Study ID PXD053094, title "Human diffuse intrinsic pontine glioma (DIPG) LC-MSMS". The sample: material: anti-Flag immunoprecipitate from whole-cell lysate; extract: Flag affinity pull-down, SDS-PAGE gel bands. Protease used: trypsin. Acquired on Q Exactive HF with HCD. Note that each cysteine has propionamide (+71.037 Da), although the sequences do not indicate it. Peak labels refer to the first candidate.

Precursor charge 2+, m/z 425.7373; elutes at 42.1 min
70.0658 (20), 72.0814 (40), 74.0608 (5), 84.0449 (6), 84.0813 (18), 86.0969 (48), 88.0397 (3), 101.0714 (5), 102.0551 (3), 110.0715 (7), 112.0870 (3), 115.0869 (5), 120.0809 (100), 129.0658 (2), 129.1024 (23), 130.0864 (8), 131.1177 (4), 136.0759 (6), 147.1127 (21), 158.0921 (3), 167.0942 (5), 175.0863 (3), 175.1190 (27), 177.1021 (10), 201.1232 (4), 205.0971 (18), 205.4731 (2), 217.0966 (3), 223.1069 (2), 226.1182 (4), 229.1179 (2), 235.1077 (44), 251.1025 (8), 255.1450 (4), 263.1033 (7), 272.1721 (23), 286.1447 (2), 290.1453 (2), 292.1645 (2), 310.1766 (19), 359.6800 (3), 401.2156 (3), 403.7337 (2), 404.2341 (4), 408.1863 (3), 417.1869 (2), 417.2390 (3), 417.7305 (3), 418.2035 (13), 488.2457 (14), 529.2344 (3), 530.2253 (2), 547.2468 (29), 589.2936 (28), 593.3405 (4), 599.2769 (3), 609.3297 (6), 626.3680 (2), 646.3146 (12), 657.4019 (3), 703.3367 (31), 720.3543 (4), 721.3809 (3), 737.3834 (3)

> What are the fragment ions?
y1 +K 147.1127
y2 +Y 310.1766
y5 +EAV 609.3297
y6 +Q 737.3834
y1-H2O 129.1024
y1-NH3 130.0864
y2-H2O 292.1645
y6-NH3 720.3543
immonium V 72.0814
immonium E-H2O 84.0449
immonium K-NH3 84.0813
immonium L/I 86.0969
immonium Q 101.0714
immonium E 102.0551
immonium Y 136.0759

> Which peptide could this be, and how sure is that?
IQEAVYK
Posterior probability: 0.95

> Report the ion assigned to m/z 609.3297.
The peak at m/z 609.3297 belongs to y5, i.e. the last 5 residues (EAVYK), charge 1+.

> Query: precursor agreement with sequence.
From the calculated m/z, 425.7371, an error of +0.5 ppm follows.